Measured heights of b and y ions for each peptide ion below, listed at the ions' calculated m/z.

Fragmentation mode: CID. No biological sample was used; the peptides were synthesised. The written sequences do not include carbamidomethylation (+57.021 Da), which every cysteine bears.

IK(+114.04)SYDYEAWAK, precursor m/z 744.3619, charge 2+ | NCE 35
218.150;0.02 <y2>
356.229;0.19 <b2>
404.229;0.06 <y3>
443.261;0.09 <b3>
475.266;0.11 <y4>
542.751;0.01 <b8 2+>
604.309;0.05 <y5>
606.325;0.03 <b4>
635.791;0.02 <b9 2+>
671.309;0.01 <b10 2+>
687.820;0.35 <y10 2+>
721.352;0.08 <b5>
767.372;0.16 <y6>
882.399;0.11 <y7>
884.415;0.04 <b6>
1013.457;0.05 <b7>
1045.463;0.20 <y8>
1084.495;0.07 <b8>
1132.495;1.00 <y9>
1270.574;0.07 <b9>
1341.611;0.03 <b10>

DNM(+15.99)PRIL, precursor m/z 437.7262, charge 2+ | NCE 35
132.102;0.04 <y1>
230.077;0.16 <b2>
245.186;0.06 <y2>
315.637;0.02 <b5 2+>
323.191;0.33 <y5 2+>
372.179;0.19 <b6 2+>
377.113;0.35 <b3>
380.213;0.21 <y6 2+>
401.287;0.03 <y3>
498.340;1.00 <y4>
630.266;0.08 <b5>
645.375;0.24 <y5>
743.350;0.14 <b6>

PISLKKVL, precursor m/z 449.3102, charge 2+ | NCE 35
132.102;0.02 <y1>
211.144;0.29 <b2>
231.170;0.08 <y2>
298.176;0.08 <b3>
334.229;0.11 <b6 2+>
344.242;0.11 <y6 2+>
359.265;0.11 <y3>
383.763;0.70 <b7 2+>
400.784;0.14 <y7 2+>
411.260;0.07 <b4>
487.360;0.10 <y4>
539.355;0.09 <b5>
600.444;0.08 <y5>
667.450;0.12 <b6>
687.476;1.00 <y6>
766.519;0.10 <b7>
800.560;0.07 <y7>

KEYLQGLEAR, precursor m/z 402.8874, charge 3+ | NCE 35
129.576;0.03 <b2 2+>
175.119;0.20 <y1>
188.103;0.02 <y3 2+>
211.108;0.02 <b3 2+>
244.645;0.18 <y4 2+>
246.156;0.15 <y2>
258.145;0.03 <b2>
267.650;0.05 <b4 2+>
273.156;0.22 <y5 2+>
331.679;0.99 <b5 2+>
337.185;0.22 <y6 2+>
360.190;0.23 <b6 2+>
375.199;1.00 <y3>
393.727;0.55 <y7 2+>
416.732;0.40 <b7 2+>
421.208;0.09 <b3>
475.259;0.02 <y8 2+>
481.253;0.31 <b8 2+>
488.283;0.15 <y4>
516.772;0.08 <b9 2+>
534.292;0.32 <b4>
539.780;0.04 <y9 2+>
545.304;1.00 <y5>
662.351;0.11 <b5>
673.363;0.02 <y6>
719.372;0.15 <b6>

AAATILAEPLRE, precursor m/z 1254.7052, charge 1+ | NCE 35
417.246;0.01 <y3>
428.250;0.03 <b5>
514.298;1.00 <y4>
541.334;0.04 <b6>
612.372;0.04 <b7>
643.341;0.04 <y5>
714.378;0.11 <y6>
741.414;0.07 <b8>
827.462;0.10 <y7>
940.546;0.19 <y8>
951.551;0.02 <b10>
1041.594;0.11 <y9>
1107.652;0.97 <b11>
1112.631;0.27 <y10>
1183.668;0.06 <y11>

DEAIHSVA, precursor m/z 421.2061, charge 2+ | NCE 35
189.123;0.44 <y2>
207.111;0.04 <y4 2+>
245.077;0.51 <b2>
276.155;0.02 <y3>
299.171;0.02 <y6 2+>
316.114;0.22 <b3>
327.148;0.02 <b6 2+>
363.693;0.28 <y7 2+>
376.682;1.00 <b7 2+>
413.214;0.21 <y4>
429.198;0.06 <b4>
526.298;0.20 <y5>
566.257;0.05 <b5>
597.336;0.74 <y6>
653.289;0.03 <b6>
752.357;0.75 <b7>

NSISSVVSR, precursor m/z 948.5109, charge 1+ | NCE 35
315.166;0.70 <b3>
361.219;0.26 <y3>
402.198;0.40 <b4>
460.288;0.49 <y4>
489.230;0.17 <b5>
547.320;0.75 <y5>
588.299;0.75 <b6>
634.352;0.72 <y6>
687.367;0.21 <b7>
747.436;1.00 <y7>
834.468;0.83 <y8>